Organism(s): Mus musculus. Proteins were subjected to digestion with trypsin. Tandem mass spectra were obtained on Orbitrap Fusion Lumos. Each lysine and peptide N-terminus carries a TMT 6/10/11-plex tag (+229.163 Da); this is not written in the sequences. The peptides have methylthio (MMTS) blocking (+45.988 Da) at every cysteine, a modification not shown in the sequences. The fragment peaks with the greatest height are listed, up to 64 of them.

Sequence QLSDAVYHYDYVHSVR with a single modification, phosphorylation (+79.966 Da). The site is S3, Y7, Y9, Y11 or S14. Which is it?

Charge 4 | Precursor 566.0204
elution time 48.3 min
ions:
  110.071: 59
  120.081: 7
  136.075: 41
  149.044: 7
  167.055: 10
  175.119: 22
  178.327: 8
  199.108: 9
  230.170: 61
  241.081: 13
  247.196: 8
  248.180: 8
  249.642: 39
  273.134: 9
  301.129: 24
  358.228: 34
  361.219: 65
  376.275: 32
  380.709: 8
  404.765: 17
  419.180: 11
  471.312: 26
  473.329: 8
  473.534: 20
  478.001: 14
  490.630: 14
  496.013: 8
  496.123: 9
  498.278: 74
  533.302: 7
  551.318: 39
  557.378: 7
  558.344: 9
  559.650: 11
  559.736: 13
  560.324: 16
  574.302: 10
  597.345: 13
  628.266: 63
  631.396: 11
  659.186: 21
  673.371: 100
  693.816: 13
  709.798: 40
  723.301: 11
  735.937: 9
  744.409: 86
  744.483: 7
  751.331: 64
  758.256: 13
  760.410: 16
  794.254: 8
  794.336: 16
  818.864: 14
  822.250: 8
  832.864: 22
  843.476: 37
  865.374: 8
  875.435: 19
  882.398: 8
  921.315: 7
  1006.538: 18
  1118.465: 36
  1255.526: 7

The modification is placed on Y9, which gives QLSDAVYHY[Phospho]DYVHSVR. The modification must be on Y9, not on Y7, to fit y9++ at 628.266, b7+ at 1006.538 and y8+ at 1118.465. Ion evidence (b10++ at 751.331, y6+ at 760.410 and y7+ at 875.435) fits Y9, not Y11. Checked against y3+ at 361.219, y4+ at 498.278 and b10++ at 751.331: Y9 fits, no fit for S14.

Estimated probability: 99%
Peak assignments: {"110.07": "Imm-H", "136.08": "Imm-Y", "175.12": "y1+", "230.17": "tag ion", "249.64": "y4++", "273.13": "internal YH-CO", "301.13": "internal YH", "358.23": "b1+", "361.22": "y3+", "380.71": "y6++", "419.18": "y9+++", "471.31": "b2+", "473.53": "y10+++", "496.12": "internal HY[Phospho]D", "498.28": "y4+", "558.34": "b3+", "559.74": "y8++", "597.35": "y5+", "628.27": "y9++", "659.19": "internal YHY[Phospho]D", "673.37": "b4+", "693.82": "b9++", "709.80": "y10++", "744.41": "b5+", "751.33": "b10++", "760.41": "y6+", "832.86": "b11++", "843.48": "b6+", "875.44": "y7+", "882.40": "b12++", "1006.54": "b7+", "1118.47": "y8+", "1255.53": "y9+"}